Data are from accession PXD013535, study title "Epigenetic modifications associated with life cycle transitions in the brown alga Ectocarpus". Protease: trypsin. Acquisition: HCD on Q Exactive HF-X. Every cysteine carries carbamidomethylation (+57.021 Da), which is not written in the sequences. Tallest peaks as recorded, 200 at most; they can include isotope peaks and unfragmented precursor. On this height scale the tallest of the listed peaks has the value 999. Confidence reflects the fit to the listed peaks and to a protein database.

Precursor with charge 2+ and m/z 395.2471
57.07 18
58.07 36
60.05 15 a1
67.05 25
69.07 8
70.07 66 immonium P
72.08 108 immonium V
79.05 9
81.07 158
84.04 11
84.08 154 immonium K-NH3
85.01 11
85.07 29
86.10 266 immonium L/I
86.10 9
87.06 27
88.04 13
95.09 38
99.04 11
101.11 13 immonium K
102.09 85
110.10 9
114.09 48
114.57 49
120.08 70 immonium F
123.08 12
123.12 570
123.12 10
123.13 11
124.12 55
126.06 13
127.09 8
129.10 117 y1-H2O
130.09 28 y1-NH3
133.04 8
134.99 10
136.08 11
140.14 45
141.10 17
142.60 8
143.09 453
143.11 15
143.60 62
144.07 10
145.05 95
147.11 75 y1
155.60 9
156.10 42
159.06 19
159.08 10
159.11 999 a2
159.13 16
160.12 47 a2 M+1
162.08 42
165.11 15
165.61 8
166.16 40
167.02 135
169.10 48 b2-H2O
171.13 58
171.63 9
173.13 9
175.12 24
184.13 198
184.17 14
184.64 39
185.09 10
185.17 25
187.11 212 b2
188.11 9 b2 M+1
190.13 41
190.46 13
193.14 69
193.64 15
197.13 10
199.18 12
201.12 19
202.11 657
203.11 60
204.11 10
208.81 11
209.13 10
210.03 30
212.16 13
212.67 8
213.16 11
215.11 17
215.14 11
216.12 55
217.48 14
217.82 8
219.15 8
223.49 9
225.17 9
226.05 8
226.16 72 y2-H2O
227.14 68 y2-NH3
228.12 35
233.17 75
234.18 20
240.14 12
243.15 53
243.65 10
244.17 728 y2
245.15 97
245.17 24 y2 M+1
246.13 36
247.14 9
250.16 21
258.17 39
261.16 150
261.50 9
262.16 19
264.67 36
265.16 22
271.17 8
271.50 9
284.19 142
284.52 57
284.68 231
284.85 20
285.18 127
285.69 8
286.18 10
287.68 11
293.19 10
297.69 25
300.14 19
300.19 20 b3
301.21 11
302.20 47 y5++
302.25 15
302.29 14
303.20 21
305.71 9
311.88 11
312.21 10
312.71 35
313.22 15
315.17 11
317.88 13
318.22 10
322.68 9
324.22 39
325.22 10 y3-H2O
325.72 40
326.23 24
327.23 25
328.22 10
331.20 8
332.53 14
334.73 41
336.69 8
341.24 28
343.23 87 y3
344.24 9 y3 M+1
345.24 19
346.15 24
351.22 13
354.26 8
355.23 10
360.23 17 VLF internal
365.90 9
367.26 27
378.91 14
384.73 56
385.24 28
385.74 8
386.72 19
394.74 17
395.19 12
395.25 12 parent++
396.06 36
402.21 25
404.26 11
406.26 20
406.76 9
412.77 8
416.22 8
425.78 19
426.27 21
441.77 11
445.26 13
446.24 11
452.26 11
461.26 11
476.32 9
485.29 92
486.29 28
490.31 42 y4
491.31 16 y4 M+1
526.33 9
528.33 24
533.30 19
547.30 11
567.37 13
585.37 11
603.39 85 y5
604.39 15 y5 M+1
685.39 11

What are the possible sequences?
SVLFVPK (0.99)